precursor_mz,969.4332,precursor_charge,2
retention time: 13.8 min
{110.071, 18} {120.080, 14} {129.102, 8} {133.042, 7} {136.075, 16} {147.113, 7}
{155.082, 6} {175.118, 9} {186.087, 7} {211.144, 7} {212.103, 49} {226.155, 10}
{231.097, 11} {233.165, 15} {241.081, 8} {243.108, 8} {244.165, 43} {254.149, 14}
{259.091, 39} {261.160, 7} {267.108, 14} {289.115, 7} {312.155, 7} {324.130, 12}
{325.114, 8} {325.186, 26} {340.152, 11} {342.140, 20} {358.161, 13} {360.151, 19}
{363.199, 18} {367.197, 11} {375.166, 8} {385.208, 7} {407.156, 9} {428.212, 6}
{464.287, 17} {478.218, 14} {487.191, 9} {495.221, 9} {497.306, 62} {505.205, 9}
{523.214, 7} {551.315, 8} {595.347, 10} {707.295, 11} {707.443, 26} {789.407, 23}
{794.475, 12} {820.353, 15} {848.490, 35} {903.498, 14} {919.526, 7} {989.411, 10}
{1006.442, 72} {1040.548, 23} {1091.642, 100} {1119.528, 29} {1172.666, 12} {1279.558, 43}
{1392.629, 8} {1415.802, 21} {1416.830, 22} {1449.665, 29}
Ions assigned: 133.04 = imm C(cam); 175.12 = y1; 231.10 = a2; 241.08 = b2-H2O; 259.09 = b2; 340.15 = b3-H2O; 358.16 = b3; 363.20 = y3; 707.30 = y6; 989.41 = y9-NH3; 1006.44 = y9; 1119.53 = y10; 1279.56 = y11; 1392.63 = y12; 1449.67 = y13
Best hit: EEVMGLC(cam)IGELNDDTSR (0.99)
Monoisotopic mass: 1936.8506 Da
Intensity explained: 28%

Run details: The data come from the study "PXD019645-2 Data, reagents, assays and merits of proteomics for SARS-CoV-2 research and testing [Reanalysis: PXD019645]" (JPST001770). Peptides were generated by digestion with trypsin. These spectra were measured on Orbitrap Fusion Lumos.